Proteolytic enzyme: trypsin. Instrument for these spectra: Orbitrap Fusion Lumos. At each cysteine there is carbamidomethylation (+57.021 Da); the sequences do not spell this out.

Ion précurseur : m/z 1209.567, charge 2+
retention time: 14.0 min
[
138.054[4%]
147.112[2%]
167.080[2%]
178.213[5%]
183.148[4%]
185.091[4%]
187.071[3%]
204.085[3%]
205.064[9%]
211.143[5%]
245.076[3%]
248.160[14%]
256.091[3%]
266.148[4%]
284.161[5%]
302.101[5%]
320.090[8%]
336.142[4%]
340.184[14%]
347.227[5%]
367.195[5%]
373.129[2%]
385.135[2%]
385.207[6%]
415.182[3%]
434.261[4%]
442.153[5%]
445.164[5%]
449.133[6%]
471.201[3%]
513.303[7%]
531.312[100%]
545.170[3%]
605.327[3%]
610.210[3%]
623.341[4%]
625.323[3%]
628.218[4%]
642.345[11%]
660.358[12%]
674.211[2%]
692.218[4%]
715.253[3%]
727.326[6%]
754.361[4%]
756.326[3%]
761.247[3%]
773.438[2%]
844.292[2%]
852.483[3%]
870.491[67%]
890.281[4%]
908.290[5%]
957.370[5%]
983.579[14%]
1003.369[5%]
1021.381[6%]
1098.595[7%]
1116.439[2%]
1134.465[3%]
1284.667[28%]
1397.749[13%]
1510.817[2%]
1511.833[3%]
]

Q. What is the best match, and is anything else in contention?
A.
  M(+15.99)GDEGGESELLGEDLPLEPSVTK | 0.99

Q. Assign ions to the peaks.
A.
y5	531.312
y8	870.491
y12	1284.667
y9	983.579
PLE internal	340.184
y2	248.160
y13	1397.749
y6	660.358
y6-H2O	642.345
b2	205.064
b3	320.090
y5-H2O	513.303
y10	1098.595
b10	1021.381
b4	449.133
PSVT internal	385.207
b10-H2O	1003.369
b9	908.290
PSV internal	284.161
y3	347.227
LP internal	211.143
b5-CH4SO	442.153
b7-CH4SO	628.218
b7	692.218
PS internal	185.091
PLEPSV internal	623.341
b9-H2O	890.281
y4	434.261
PSV-H2O internal	266.148
LP-CO internal	183.148
b6-H2O	545.170
y8-H2O	852.483
b3-CH4SO	256.091
b8-H2O	761.247
EG internal	187.071
b8-CH4SO	715.253
b11	1134.465
LGED internal	415.182
y14 M+1	1511.833
DE internal	245.076
y11-H2O++	605.327
b4-CH4SO	385.135
b7-H2O	674.211
y1	147.112
y14	1510.817
b9-CH4SO	844.292
PS-H2O internal	167.080
y7	773.438
b11-H2O	1116.439

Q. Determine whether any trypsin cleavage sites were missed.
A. It has none.

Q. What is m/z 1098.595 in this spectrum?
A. m/z 1098.595: y10, the last 10 residues (DLPLEPSVTK), charge 1+.

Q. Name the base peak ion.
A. It is y5 at m/z 531.312: the last 5 residues (PSVTK), charge 1+.